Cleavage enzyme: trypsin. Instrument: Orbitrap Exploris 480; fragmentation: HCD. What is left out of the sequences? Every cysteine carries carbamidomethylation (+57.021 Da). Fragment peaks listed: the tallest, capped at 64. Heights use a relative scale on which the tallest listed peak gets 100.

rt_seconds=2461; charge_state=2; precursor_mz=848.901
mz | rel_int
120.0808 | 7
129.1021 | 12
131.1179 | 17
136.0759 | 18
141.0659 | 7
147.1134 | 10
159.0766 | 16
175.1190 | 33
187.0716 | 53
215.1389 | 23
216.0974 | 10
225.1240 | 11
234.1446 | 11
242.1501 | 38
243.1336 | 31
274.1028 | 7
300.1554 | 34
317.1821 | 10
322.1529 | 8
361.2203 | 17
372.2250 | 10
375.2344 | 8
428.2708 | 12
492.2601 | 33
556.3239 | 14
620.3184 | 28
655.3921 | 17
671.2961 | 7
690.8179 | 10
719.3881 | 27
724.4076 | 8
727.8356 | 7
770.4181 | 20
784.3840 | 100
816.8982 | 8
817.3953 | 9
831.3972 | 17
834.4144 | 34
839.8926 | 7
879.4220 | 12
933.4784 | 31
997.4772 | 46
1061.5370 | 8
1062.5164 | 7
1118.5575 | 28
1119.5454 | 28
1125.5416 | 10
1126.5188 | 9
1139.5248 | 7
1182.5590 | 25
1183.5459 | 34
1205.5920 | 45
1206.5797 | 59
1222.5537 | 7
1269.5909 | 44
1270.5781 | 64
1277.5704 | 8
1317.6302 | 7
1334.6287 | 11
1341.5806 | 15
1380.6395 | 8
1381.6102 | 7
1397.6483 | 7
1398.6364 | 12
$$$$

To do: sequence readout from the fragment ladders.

A neutral mass of 1695.787 Da follows from the precursor at m/z 848.901 with charge 2+.

y ladder from the C-terminus, baseline water + proton = 19.018:
y1 175.1190: +156.1012 = R
y2 322.1529: +147.0339 = M(+15.99)
y4 492.2601: +170.1072 = possibly A + V, or G + L/I
y5 620.3184: +128.0583 = Q
y6 719.3881: +99.0697 = V
y7 834.4144: +115.0263 = D
y8 997.4772: +163.0628 = Y
y9 1125.5416: +128.0644 = Q
y10 1182.5590: +57.0174 = G
y11 1269.5909: +87.0319 = S
y12 1397.6483: +128.0574 = Q
Gap from the last y ion to MH+: 299.15 = possibly L/I + W

b ladder (N-terminus first), start = proton (1.007):
b? 187.0716: +186.0643 = possibly W, or A + D, or E + G
b? 300.1554: +113.0838 = L/I

These singly charged ions give only part of the sequence: (186.0643 Da)LQSGQYDVQ(170.1072 Da)M(ox)R. L = Leu or Ile.

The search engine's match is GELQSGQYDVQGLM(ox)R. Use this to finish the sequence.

186.0643 Da is GE, whose residues add up to 186.064.
170.1072 Da is GL, whose residues add up to 170.106.
Total: 1695.789 Da calculated, 1695.787 Da from the precursor.

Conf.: 0.99
Fragment annotation: 175.12: y1 | 322.15: y2 | 492.26: y4 | 620.32: y5 | 719.39: y6 | 834.41: y7 | 997.48: y8 | 1125.54: y9 | 1182.56: y10 | 1269.59: y11 | 1397.65: y12 | 187.07: b2 | 300.16: b3 | 556.32: y5-CH4SO | 655.39: y6-CH4SO | 770.42: y7-CH4SO | 817.40: y7-NH3 | 933.48: y8-CH4SO | 1061.54: y9-CH4SO | 1118.56: y10-CH4SO | 1205.59: y11-CH4SO | 690.82: y12-NH3^2 | 159.08: a2 | 816.90: p-CH4SO^2 | 839.89: p-H2O^2 | 136.08: immonium Y